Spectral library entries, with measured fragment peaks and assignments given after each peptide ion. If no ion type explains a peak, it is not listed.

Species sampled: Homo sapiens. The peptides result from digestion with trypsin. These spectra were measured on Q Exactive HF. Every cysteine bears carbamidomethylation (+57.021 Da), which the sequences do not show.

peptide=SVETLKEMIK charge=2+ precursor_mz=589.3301
991.562 | 27 = y8
918.468 | 5 = b8
862.503 | 20 = y7
761.460 | 6 = y6
648.367 | 12 = y5
520.279 | 7 = y4
502.273 | 5 = y4-H2O
487.273 | 17 = y8-H2O²⁺
431.759 | 5 = y7²⁺
391.235 | 6 = y3
187.107 | 27 = b2
159.113 | 100 = a2
147.113 | 29 = y1
130.087 | 23 = y1-NH3
129.103 | 82 = y1-H2O
102.056 | 5 = imm(E)
How sure: almost certain, 99%

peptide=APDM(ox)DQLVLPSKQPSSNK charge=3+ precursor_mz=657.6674
1085.592 | 11 = y10
972.509 | 100 = y9
955.489 | 9 = y9-NH3
886.398 | 20 = b8
875.457 | 17 = y8
787.323 | 48 = b7
716.289 | 18 = int PDM(ox)DQL
674.244 | 35 = b6
660.327 | 8 = y6
643.306 | 25 = y6-NH3
642.325 | 7 = y6-H2O
603.208 | 8 = int PDM(ox)DQ
543.292 | 10 = y10²⁺
532.273 | 76 = y5
514.262 | 9 = y5-H2O
486.756 | 49 = y9²⁺
475.147 | 10 = int PDM(ox)D
441.246 | 25 = int PSKQ
313.187 | 16 = int PSK
284.122 | 8 = b3
147.113 | 26 = y1
141.102 | 23 = a2
130.087 | 10 = y1-NH3
129.102 | 73 = y1-H2O
How sure: almost certain, 99%